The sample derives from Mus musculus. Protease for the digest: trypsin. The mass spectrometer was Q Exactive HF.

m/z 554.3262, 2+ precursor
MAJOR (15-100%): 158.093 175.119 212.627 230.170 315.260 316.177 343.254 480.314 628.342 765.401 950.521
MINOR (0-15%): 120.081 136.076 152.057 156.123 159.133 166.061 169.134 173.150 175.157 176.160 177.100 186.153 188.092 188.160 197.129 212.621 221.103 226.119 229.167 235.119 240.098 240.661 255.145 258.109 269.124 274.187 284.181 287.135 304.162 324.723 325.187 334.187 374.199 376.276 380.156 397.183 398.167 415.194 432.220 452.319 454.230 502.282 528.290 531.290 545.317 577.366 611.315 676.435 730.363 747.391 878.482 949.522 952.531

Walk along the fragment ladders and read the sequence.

Precursor m/z 554.3262, charge 2+, neutral mass 1106.638 Da.

From a start of water plus a proton (19.018), the y ions read from the C-terminal end:
y1 175.119: +156.101 = R
y2 304.162: +129.043 = E
y3 432.220: +128.058 = Q
y4 531.290: +99.070 = V
y5 628.342: +97.052 = P
y6 765.401: +137.059 = H
The whole peptide (MH+) lies 342.24 above the last y ion, matching L/I with the terminal +229.16

b-ion series, N-terminus onward, starting at 1.007 (a proton):
b1 343.254: +342.247 = L/I with the terminal +229.16
b2 480.314: +137.060 = H
b3 577.366: +97.052 = P
b4 676.435: +99.069 = V
Between the last b ion and the whole peptide (MH+ - H2O): 413.20 = residues not identified by this step

The peptide (tmt)-IHPVQER is the match, with a theoretical mass of 1106.640 Da. The mass differences alone cannot distinguish L from I.

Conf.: 85%
Close rivals: (tmt)-LHPVQER [15%]
Marked peaks for the first candidate: y1-NH3 at 158.093 | PV-CO internal at 169.134 | y1 at 175.119 | PV internal at 197.129 | cleaved tag at 230.170 | HP internal at 235.119 | QE-H2O internal at 240.098 | QE internal at 258.109 | y2-NH3 at 287.135 | y2 at 304.162 | a1 at 315.260 | PVQ internal at 325.187 | HPV internal at 334.187 | b1 at 343.254 | y6-H2O(2+) at 374.199 | y3-NH3 at 415.194 | y3 at 432.220 | a2 at 452.319 | PVQE internal at 454.230 | b2 at 480.314 | y4 at 531.290 | precursor-H2O(2+) at 545.317 | b3 at 577.366 | y5-NH3 at 611.315 | y5 at 628.342 | b4 at 676.435 | y6-H2O at 747.391 | y6 at 765.401